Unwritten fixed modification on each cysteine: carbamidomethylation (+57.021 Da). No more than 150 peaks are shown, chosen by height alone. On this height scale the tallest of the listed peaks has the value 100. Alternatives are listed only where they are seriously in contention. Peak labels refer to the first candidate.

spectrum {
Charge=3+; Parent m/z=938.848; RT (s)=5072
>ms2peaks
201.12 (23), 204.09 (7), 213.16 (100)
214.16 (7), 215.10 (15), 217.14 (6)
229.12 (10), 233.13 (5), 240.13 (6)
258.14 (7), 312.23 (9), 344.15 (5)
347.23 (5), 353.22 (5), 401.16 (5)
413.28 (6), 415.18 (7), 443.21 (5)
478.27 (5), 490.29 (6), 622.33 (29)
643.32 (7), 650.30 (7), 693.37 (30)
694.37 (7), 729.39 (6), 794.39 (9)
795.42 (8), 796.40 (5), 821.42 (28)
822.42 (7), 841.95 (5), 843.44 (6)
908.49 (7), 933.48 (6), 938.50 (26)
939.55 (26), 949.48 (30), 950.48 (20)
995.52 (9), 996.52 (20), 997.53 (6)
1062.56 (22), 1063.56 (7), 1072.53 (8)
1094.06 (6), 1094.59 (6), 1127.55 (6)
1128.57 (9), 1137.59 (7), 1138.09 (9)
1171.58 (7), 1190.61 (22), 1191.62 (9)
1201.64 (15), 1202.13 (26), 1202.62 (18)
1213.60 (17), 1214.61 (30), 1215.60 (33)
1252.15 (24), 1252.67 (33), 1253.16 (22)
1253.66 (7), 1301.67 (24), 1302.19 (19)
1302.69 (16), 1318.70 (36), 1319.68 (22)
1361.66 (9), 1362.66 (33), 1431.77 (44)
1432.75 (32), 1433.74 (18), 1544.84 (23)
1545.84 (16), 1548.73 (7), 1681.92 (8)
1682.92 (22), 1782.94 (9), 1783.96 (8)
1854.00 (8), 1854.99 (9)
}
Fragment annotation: [(201.12, "internal VT"), (213.16, "b2"), (214.16, "b2 13C"), (240.13, "internal VTG-H2O"), (258.14, "internal VTG"), (312.23, "b3"), (413.28, "b4"), (622.33, "y5"), (693.37, "y6"), (821.42, "y7"), (949.48, "y8"), (950.48, "y8 13C"), (1062.56, "y9"), (1063.56, "y9 13C"), (1137.59, "y20 2+"), (1138.09, "y20 2+ 13C"), (1190.61, "y10"), (1191.62, "y10 13C"), (1201.64, "y22 2+"), (1252.15, "y23 2+"), (1301.67, "y24 2+"), (1318.70, "y11"), (1431.77, "y12"), (1544.84, "y13"), (1545.84, "y13 13C"), (1681.92, "y14"), (1782.94, "y15"), (1854.00, "y16"), (1854.99, "y16 13C")]
Sequence: VLVTGASGYIATHIIQQLQQAGYQVR
Estimated confidence: 0.99
Theoretical neutral mass: 2813.5188 Da; Matched intensity: 47%; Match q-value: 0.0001; Observed mass: 2813.522 Da; Residues whose order the peaks leave open: V1-L2, G5-A6, S7-I10, G22-R26

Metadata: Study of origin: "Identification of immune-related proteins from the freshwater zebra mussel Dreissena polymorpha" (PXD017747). The biological source of the sample is Dreissena polymorpha. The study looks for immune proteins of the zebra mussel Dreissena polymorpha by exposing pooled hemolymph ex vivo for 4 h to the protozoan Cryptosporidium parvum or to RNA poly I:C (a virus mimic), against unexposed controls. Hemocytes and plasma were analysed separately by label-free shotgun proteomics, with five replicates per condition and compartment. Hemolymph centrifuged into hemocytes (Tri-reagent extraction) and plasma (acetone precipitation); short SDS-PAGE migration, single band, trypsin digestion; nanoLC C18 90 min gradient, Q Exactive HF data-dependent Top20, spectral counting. The proteins had been digested by trypsin. Analysis was carried out on Q Exactive HF.